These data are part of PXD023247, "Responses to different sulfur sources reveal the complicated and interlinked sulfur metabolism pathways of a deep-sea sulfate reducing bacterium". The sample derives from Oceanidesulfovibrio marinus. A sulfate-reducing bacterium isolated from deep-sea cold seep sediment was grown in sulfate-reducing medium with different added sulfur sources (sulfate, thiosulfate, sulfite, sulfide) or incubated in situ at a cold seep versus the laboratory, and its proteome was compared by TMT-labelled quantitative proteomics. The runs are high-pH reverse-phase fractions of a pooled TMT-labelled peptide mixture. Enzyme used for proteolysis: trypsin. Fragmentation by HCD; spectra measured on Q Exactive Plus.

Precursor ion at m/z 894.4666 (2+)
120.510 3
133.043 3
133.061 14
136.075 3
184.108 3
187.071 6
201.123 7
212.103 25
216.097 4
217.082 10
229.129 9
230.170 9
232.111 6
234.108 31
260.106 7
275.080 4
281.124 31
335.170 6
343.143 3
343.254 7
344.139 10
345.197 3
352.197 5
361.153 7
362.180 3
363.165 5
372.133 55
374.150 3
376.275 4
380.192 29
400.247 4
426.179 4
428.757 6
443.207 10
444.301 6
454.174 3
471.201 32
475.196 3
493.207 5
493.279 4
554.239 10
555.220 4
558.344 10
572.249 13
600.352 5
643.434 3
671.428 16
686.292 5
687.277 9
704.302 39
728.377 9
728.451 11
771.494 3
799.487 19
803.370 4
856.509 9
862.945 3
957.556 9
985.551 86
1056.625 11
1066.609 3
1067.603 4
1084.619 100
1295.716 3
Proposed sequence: (tmt)-LTNLGAGEVPNC(cam)VTN
Conf.: 99%
Modifications: a TMT 6/10/11-plex tag on the N-terminus and carbamidomethylation on C12; Elemental formula: C72[13C]4H127N20[15N]O26S; Monoisotopic mass: 1786.9086 Da; Explained intensity: 78%; Bond coverage: 12 of 14; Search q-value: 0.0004; From protein: CoB--CoM heterodisulfide reductase iron-sulfur subunit A family protein (DQK91_00235, A0A6P1ZKR0); Organism: Oceanidesulfovibrio marinus; Stretches of unproven order: P10-N11, C12-V13
Ion assignments: y(1) at 133.06, y(2) at 234.11, y(4) at 493.21, y(6) at 704.30, y(7) at 803.37, b(1) at 343.25, b(2) at 444.30, b(3) at 558.34, b(4) at 671.43, b(5) at 728.45, b(6) at 799.49, b(7) at 856.51, b(8) at 985.55, b(9) at 1084.62, b(11) at 1295.72, y(2)-H2O at 216.10, y(2)-NH3 at 217.08, y(4)-H2O at 475.20, y(6)-H2O at 686.29, y(6)-NH3 at 687.28, b(9)-H2O at 1066.61, a(4) at 643.43, a(6) at 771.49, a(8) at 957.56, a(9) at 1056.63, internal PN-CO at 184.11, internal GE at 187.07, internal VT at 201.12, internal PN at 212.10, internal C(cam)V-CO at 232.11, internal C(cam)V at 260.11, internal NC(cam) at 275.08, internal C(cam)VT-H2O at 343.14, internal C(cam)VT at 361.15, internal PNC(cam) at 372.13, internal NC(cam)V at 374.15, internal VPNC(cam) at 471.20, internal PNC(cam)VT at 572.25, Imm-C(cam) at 133.04, intact tag at 230.17, b(9)-H2O iso1 at 1067.60